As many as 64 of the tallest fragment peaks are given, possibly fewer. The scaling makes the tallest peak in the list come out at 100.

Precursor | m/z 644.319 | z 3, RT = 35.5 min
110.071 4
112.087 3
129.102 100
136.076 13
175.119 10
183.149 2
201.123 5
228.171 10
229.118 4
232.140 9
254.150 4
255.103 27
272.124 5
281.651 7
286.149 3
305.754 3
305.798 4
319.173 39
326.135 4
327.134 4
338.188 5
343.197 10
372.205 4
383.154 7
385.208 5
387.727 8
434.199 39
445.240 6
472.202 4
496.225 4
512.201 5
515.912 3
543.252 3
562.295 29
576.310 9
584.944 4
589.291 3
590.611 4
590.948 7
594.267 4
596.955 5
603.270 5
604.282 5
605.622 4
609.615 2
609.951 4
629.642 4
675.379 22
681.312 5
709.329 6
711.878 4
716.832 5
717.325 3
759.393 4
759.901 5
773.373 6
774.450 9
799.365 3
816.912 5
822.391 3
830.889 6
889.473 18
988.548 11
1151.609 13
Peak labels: 175.119 -> y1 +R, 232.140 -> y2 +G, 319.173 -> y3 +S, 434.199 -> y4 +D, 562.295 -> y5 +K, 281.651 -> y5^2, 675.379 -> y6 +L, 338.188 -> y6^2, 774.450 -> y7 +V, 387.727 -> y7^2, 889.473 -> y8 +D, 445.240 -> y8^2, 988.548 -> y9 +V, 1151.609 -> y10 +Y, 576.310 -> y10^2, 711.878 -> y13^2 +ATV, 228.171 -> b2 +VK, 255.103 -> b4^2 +D(+52.91)L, 472.202 -> b8^2, 201.123 -> int. TV, 112.087 -> imm. R-NH3, 136.076 -> imm. Y
Peptide call: VKDLATVYVDVLKDSGR + an iron(III) ion in place of three protons (+52.911 Da) (site open) (90%)
Measured neutral mass: 1929.935 Da

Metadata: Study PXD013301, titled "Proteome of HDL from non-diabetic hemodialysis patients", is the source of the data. The biological source of the sample is Homo sapiens. The study characterises the protein composition of HDL particles isolated from plasma of non-diabetic hemodialysis patients and compares it with HDL from healthy potential kidney donors. Label-free quantification identifies HDL proteins that are more or less abundant in hemodialysis patients. Proteolytic enzyme: trypsin. Instrument | Q Exactive.